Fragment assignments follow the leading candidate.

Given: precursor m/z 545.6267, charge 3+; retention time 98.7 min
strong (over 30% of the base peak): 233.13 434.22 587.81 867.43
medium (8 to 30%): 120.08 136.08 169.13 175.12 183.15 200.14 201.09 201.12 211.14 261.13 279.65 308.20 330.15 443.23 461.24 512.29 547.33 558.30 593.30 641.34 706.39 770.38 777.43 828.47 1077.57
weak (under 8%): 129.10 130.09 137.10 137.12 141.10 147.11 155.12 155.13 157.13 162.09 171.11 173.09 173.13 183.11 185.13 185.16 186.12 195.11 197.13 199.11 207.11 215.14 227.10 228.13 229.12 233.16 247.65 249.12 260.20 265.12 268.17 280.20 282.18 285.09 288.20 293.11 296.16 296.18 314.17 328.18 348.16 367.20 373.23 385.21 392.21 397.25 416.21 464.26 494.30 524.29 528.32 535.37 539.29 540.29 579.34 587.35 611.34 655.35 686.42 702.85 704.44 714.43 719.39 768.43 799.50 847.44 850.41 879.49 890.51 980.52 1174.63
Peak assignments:
ion	m/z
y1	175.12
y2	288.20
y4	512.29
y5	641.34
y6	770.38
y7	867.43
y7^2	434.22
y8	980.52
y9	1077.57
y9^2	539.29
y10	1174.63
y10^2	587.81
b2	261.13
b3	348.16
b4	461.24
b5	558.30
b6	655.35
b7	768.43
y7-NH3	850.41
b2-CH4SO	197.13
b3-H2O	330.15
b4-CH4SO	397.25
b4-H2O	443.23
b5-CH4SO	494.30
b5-H2O	540.29
b7-CH4SO	704.44
a2	233.13
precursor-CH4SO^3	524.29
int(LS-CO)	173.13
int(LS-H2O)	183.11
int(LP-CO)	183.15
int(PP)	195.11
int(PE-CO)	199.11
int(LS)	201.12
int(LP)	211.14
int(PE)	227.10
int(LPP)	308.20
Shortlist:
1. M(+15.99)LSLPPLPEESHIR (0.99)
PTMs: oxidation on M1
Molecular formula: C72H119N19O22S
Calculated monoisotopic mass: 1633.8498 Da
Backbone bonds with an ion: 11 of 13
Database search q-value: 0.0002
Protein: LD29542p (Rbsn-5, Q9VLS5)
Precursor neutral mass: 1633.858 Da

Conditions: The biological material was derived from Drosophila melanogaster. The sample: strain: S2R+; material: cells; silac mix: Hakai knockdown (heavy) vs lacZ control knockdown (light), forward. Proteolytic enzyme: trypsin. MS/MS on Q Exactive Plus, fragmentation by HCD.